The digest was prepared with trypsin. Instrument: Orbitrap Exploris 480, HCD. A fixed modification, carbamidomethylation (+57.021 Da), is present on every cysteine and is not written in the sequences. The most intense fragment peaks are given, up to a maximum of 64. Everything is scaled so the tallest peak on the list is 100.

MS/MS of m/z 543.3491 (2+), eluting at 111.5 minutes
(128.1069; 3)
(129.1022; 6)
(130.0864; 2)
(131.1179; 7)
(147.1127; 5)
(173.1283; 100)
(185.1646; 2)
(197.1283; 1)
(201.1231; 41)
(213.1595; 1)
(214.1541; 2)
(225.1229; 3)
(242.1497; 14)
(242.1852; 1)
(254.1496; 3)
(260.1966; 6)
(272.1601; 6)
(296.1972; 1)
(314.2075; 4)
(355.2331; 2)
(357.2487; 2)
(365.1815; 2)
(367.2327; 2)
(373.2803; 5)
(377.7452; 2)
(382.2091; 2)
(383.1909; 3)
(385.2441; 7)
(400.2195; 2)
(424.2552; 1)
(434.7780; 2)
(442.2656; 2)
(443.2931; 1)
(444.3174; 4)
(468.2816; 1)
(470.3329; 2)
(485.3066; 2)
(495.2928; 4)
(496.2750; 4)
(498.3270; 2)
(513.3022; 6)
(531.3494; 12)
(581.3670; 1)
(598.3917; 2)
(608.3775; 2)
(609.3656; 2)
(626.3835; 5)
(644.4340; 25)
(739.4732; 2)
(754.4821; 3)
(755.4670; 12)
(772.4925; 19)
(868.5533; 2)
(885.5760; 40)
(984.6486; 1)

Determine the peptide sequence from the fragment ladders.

Neutral precursor mass: 1084.684 Da, from m/z 543.3491 at charge 2+.

y series | from C-terminus | start H2O + H+ (19.018):
y1 147.1127: +128.0949 = K
y2 260.1966: +113.0839 = L/I
y3 373.2803: +113.0837 = L/I
y4 444.3174: +71.0371 = A
y5 531.3494: +87.0320 = S
y6 644.4340: +113.0846 = L/I
y7 772.4925: +128.0585 = Q
y8 885.5760: +113.0835 = L/I
y9 984.6486: +99.0726 = V
Subtracting the last y ion from MH+: 101.04 = T

The b series is read from the N-terminus and starts from a proton (1.007):
b2 201.1231: +200.1158 = perhaps L/I + S, or T + V (order unknown)
b3 314.2075: +113.0844 = L/I
b4 442.2656: +128.0581 = Q

TVLQLSALLK is the matched peptide, and its calculated mass is 1084.686 Da. The ladders do not distinguish L from I.

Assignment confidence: 99%
Fragment matches:
  147.1127 y(1) +K
  260.1966 y(2) +L
  373.2803 y(3) +L
  444.3174 y(4) +A
  531.3494 y(5) +S
  644.4340 y(6) +L
  772.4925 y(7) +Q
  885.5760 y(8) +L
  443.2931 y(8)²⁺
  984.6486 y(9) +V
  201.1231 b(2) +TV
  314.2075 b(3) +L
  442.2656 b(4) +Q
  129.1022 y(1)-H2O
  130.0864 y(1)-NH3
  242.1852 y(2)-H2O
  754.4821 y(7)-H2O
  755.4670 y(7)-NH3
  377.7452 y(7)-H2O²⁺
  868.5533 y(8)-NH3
  434.7780 y(8)-NH3²⁺
  296.1972 b(3)-H2O
  424.2552 b(4)-H2O
  173.1283 a(2)
  185.1646 int(VL-CO)
  213.1595 int(VL)
  214.1541 int(LQ-CO)
  242.1497 int(LQ)
  254.1496 int(LSA-H2O)
  272.1601 int(LSA)
  355.2331 int(LQL)
  385.2441 int(LSAL)
  400.2195 int(QLSA)